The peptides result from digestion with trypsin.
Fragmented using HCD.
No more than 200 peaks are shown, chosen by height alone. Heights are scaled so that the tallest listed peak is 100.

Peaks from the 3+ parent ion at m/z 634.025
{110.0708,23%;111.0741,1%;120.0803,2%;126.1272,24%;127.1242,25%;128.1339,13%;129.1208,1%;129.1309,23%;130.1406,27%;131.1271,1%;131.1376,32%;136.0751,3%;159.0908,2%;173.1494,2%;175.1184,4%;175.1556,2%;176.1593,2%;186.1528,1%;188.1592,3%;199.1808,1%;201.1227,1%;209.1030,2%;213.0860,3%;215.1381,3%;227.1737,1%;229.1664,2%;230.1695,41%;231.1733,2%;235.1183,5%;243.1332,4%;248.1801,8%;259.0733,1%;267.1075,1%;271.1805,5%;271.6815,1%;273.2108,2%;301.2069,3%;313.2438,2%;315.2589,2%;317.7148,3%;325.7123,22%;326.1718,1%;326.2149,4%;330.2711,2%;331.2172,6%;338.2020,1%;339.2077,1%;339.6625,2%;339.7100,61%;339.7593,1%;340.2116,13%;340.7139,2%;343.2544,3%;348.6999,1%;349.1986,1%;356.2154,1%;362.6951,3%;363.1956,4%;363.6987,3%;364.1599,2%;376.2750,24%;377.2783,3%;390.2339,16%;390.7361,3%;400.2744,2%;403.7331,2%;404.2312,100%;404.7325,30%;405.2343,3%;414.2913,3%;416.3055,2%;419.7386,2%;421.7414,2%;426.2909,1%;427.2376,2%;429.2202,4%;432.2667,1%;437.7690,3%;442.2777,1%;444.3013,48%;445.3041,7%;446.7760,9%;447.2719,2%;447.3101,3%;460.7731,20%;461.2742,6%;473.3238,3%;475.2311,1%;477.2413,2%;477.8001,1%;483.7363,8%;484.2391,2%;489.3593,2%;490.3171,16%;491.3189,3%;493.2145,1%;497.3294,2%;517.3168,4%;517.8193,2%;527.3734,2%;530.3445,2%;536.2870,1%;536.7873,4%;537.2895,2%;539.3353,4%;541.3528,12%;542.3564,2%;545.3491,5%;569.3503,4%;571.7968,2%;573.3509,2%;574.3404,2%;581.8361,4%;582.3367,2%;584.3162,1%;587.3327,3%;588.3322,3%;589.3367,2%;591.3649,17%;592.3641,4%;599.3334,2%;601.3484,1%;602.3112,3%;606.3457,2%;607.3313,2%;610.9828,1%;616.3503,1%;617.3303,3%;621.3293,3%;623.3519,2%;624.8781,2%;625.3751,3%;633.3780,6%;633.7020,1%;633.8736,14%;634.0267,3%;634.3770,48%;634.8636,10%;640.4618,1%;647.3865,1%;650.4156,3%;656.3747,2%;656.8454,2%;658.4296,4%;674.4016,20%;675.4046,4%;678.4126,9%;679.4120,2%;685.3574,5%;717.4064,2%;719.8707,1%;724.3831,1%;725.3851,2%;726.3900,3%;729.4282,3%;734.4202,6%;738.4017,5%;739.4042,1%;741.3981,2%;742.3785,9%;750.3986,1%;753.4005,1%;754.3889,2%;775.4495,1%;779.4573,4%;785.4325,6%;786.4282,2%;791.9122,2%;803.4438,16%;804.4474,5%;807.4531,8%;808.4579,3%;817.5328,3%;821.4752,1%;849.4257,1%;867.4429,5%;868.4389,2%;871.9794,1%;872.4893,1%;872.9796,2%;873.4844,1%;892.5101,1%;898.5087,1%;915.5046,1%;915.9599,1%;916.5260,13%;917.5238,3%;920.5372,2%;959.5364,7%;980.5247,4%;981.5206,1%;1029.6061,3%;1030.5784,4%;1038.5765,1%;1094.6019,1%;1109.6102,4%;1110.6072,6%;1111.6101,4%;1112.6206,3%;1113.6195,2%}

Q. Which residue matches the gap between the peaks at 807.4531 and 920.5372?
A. A gap of 113.0841 fits leucine or isoleucine (L/I), residue mass 113.0841.

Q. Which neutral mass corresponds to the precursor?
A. M = (m/z − 1.00728) × 3 = 1899.053 Da.

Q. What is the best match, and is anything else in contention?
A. {"(tmt)-TLPHEILEM(ox)TNK(tmt)": "99%"}

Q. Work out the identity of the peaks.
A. 110.0708 imm(H), 111.0741 imm(H) isotope, 126.1272 reporter ion, 127.1242 reporter ion, 128.1339 reporter ion, 129.1309 reporter ion, 130.1406 reporter ion, 131.1376 reporter ion, 199.1808 internal IL-28, 215.1381 internal EI-28, 227.1737 internal IL, 230.1695 cleaved tag, 231.1733 cleaved tag isotope, 235.1183 internal PH, 243.1332 internal EI, 267.1075 internal HE, 331.2172 b1, 339.7100 b4^2, 340.2116 b4^2 isotope, 340.7139 b4^2 2nd isotope, 356.2154 internal EIL, 364.1599 internal PHE, 376.2750 y1, 377.2783 y1 isotope, 404.2312 b5^2, 404.7325 b5^2 isotope, 405.2343 b5^2 2nd isotope, 416.3055 a2, 426.2909 b2-18, 444.3013 b2, 445.3041 b2 isotope, 460.7731 b6^2, 461.2742 b6^2 isotope, 477.2413 internal LPHE, 490.3171 y2, 491.3189 y2 isotope, 517.3168 b7^2, 517.8193 b7^2 isotope, 541.3528 b3, 542.3564 b3 isotope, 573.3509 y3-18, 574.3404 y3-17, 581.8361 b8^2, 582.3367 b8^2 isotope, 591.3649 y3, 592.3641 y3 isotope, 634.0267 prec^3, 650.4156 a4, 674.4016 y4-64, 675.4046 y4-64 isotope, 678.4126 b4, 679.4120 b4 isotope, 738.4017 y4, 739.4042 y4 isotope, 754.3889 b11-17^2, 779.4573 a5, 785.4325 y11^2, 803.4438 y5-64, 804.4474 y5-64 isotope, 807.4531 b5, 808.4579 b5 isotope, 849.4257 y5-18, 867.4429 y5, 868.4389 y5 isotope, 916.5260 y6-64, 917.5238 y6-64 isotope, 920.5372 b6, 980.5247 y6, 981.5206 y6 isotope, 1029.6061 y7-64

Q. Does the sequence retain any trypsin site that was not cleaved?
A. None.

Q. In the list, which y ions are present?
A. y1, y2, y3, y4, y5, y6 and y11.

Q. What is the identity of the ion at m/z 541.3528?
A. m/z 541.3528 = b3; the first 3 residues (TLP), charge 1+.